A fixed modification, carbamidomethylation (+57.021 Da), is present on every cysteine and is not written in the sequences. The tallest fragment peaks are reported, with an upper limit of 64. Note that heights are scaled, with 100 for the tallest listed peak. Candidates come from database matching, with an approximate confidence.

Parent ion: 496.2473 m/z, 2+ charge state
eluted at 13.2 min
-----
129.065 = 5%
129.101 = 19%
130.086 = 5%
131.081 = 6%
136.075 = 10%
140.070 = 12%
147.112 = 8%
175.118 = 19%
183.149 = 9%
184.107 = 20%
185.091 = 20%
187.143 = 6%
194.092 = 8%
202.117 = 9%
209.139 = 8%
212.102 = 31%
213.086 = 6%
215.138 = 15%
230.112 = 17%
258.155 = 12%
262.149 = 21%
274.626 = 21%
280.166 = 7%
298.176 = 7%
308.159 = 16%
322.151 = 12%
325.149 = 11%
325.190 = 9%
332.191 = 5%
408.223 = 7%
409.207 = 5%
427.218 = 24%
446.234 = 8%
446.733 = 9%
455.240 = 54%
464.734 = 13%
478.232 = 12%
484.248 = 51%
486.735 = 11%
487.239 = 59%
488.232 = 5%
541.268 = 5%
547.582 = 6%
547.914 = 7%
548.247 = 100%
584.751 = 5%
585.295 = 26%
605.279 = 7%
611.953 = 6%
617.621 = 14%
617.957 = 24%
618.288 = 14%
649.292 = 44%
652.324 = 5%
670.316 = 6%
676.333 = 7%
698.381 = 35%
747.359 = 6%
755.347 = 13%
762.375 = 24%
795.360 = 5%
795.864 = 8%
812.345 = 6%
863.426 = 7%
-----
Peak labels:
175.12 → y1
322.15 → y2
548.25 → y4
274.63 → y4++
649.29 → y5
325.15 → y5++
762.38 → y6
863.43 → y7
230.11 → b2
258.16 → y2-CH4SO
484.25 → y4-CH4SO
585.30 → y5-CH4SO
698.38 → y6-CH4SO
212.10 → b2-H2O
213.09 → b2-NH3
427.22 → b4-NH3
652.32 → b6-H2O
202.12 → a2
487.24 → precursor-H2O++
187.14 → internal-TI-CO
215.14 → internal-TI
Hits:
1) QTITPEM[Oxidation]R - 99%
Mods: oxidation on M7 | Molecular formula: C40H70N12O15S | Calculated monoisotopic mass: 990.4804 Da | Precursor error: -0.4 ppm | Intensity explained: 54% | Bonds covered: 6 of 7 | Species: Caenorhabditis elegans | Measured neutral mass: 990.480 Da | Order not fixed by the main ion series: P5-E6

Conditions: Sample origin: Caenorhabditis elegans. Sample details: material: embryos; treatment: heat stress (26 °C); extract: GFP-Trap immunoprecipitation. The peptides result from digestion with trypsin. Fragmentation was carried out by HCD, with Orbitrap Exploris 480 as the instrument.